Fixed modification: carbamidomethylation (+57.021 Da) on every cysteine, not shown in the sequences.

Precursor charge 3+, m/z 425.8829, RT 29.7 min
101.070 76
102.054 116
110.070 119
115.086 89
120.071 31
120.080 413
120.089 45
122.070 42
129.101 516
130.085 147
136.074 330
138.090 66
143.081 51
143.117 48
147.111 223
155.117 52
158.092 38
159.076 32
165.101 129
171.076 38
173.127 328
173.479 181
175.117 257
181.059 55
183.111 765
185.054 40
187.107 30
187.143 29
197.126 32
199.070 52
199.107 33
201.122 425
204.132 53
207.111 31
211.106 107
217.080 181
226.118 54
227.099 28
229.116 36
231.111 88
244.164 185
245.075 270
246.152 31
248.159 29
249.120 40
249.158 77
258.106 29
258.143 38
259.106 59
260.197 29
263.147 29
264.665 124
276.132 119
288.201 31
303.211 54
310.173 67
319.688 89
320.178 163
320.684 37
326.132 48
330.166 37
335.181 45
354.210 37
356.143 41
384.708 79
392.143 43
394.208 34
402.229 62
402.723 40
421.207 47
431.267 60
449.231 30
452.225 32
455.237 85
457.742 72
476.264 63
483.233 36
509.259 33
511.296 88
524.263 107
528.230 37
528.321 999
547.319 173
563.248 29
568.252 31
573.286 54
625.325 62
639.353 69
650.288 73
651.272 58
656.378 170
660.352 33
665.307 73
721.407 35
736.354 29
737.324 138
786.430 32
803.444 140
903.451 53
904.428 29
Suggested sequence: EVDEFQPQKR
Assignment confidence: near certain
Competing matches: n/a
PTMs: none; Elemental formula: C55H86N16O19; Precursor neutral mass: 1274.627 Da; Order taken from the database: E1-V2, D3-E4
Ion assignments:
101.070  imm. Q
102.054  a1
120.080  imm. F
158.092  y1-NH3
175.117  y1
201.122  a2
211.106  b2-H2O
229.116  b2
264.665  y4++
303.211  y2
320.178  y5-NH3++
326.132  b3-H2O
354.210  int. PQK
392.143  int. DEF
402.229  y6++
431.267  y3
457.742  y7-H2O++
511.296  y4-NH3
524.263  y8++
528.321  y4
639.353  y5-NH3
656.378  y5
786.430  y6-NH3
803.444  y6

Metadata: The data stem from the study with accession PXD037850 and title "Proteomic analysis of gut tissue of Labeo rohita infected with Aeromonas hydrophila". Sample: Labeo rohita. Digestion enzyme: trypsin. Mass spectrometer: Orbitrap Fusion. Fragmentation method: HCD.